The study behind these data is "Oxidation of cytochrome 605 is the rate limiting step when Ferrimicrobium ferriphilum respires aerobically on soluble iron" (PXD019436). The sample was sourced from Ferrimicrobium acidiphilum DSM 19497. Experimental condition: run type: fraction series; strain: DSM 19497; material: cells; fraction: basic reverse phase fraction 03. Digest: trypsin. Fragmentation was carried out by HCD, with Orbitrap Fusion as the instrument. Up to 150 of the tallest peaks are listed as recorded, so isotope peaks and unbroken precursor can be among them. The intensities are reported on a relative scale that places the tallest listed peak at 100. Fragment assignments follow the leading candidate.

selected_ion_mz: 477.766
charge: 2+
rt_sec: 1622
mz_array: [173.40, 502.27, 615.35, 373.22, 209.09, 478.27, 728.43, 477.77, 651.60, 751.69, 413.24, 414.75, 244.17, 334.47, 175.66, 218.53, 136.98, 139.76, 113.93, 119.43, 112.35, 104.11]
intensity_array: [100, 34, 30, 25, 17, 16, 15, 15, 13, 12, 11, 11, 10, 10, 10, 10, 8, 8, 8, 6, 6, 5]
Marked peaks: 373.22 -> y3 +TPR | 502.27 -> y4 +E | 615.35 -> y5 +L | 728.43 -> y6 +I | 209.09 -> b2-H2O
Candidates:
1) EPILETPR | very high
PTMs: none
Formula: C42H71N11O14
Calculated mass: 953.5182 Da
Backbone bonds with an ion: 4 of 7
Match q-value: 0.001
Source protein: Cyclic di-GMP phosphodiesterase Gmr (gmr5, A0A0D8FU03)
Residues: 588-595
Measured neutral mass: 953.517 Da
Order not shown by the fragments: E1-P2, T6-R8